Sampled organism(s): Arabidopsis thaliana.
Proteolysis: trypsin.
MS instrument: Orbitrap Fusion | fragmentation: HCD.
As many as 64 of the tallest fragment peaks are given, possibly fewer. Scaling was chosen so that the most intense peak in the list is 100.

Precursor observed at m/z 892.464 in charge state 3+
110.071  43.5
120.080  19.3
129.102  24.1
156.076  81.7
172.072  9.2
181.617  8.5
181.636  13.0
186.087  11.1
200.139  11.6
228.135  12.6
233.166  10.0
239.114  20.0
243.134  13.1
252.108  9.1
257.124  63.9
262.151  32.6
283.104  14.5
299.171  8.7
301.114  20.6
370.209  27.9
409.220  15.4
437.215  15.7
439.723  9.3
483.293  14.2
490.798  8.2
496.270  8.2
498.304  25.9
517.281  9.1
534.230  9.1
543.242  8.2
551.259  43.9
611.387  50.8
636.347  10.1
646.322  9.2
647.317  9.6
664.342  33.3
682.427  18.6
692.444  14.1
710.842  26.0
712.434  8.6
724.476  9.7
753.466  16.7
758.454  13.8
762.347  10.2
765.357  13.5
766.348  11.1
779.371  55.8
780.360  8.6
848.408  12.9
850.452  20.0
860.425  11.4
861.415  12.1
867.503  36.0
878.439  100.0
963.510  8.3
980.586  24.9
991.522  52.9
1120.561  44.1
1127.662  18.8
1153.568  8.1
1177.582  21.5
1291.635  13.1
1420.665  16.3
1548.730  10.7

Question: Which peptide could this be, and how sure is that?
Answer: LGEHNIDVLEGNEQFINAAKIITH
Est. probability: 0.99

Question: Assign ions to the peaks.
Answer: 156.08 [y1], 257.12 [y2], 370.21 [y3], 483.29 [y4], 611.39 [y5], 682.43 [y6], 753.47 [y7], 867.50 [y8], 980.59 [y9], 490.80 [y9^2], 1127.66 [y10], 437.22 [b4], 551.26 [b5], 664.34 [b6], 779.37 [b7], 878.44 [b8], 439.72 [b8^2], 991.52 [b9], 496.27 [b9^2], 1120.56 [b10], 1177.58 [b11], 1291.64 [b12], 646.32 [b12^2], 1420.67 [b13], 710.84 [b13^2], 1548.73 [b14], 848.41 [b15^2], 239.11 [y2-H2O], 534.23 [b5-NH3], 647.32 [b6-NH3], 762.35 [b7-NH3], 860.43 [b8-H2O], 861.42 [b8-NH3], 766.35 [b14-NH3^2], 409.22 [a4], 636.35 [a6], 172.07 [internal-GN], 186.09 [internal-NA], 200.14 [internal-AK], 228.14 [internal-NI], 243.13 [internal-LE], 252.11 [internal-HN], 283.10 [internal-EGN-H2O], 299.17 [internal-INA], 301.11 [internal-EGN], 110.07 [imm(H)], 120.08 [imm(F)]